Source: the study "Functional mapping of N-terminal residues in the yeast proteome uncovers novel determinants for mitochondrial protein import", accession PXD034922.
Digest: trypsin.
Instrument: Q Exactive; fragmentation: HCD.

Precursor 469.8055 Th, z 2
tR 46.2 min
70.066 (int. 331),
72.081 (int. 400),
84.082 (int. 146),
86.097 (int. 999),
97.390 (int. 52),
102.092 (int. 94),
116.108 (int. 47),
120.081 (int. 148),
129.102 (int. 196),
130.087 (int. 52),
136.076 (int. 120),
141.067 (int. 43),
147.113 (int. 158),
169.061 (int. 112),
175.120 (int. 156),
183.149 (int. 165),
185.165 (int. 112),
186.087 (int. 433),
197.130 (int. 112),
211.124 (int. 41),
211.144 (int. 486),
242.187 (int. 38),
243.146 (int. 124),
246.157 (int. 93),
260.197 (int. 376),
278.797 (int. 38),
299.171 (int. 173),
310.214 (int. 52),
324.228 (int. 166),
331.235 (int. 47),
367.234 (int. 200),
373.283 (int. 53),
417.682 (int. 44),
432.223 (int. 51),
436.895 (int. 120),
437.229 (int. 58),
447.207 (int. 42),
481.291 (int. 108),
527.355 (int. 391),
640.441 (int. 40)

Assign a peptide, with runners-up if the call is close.
ANLIPVIAK
ID confidence: 98%
Other candidates: none found

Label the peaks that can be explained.
86.097 → L/I immonium
211.144 → internal-IP
186.087 → b2
72.081 → V immonium
527.355 → y5
70.066 → P immonium
129.102 → y1-H2O
299.171 → b3
324.228 → internal-LIP
183.149 → internal-IP-CO
147.113 → y1
84.082 → K-NH3 immonium
169.061 → b2-NH3
197.130 → internal-PV
130.087 → y1-NH3
310.214 → internal-IPV
331.235 → y3
640.441 → y6

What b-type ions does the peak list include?
b2 and b3.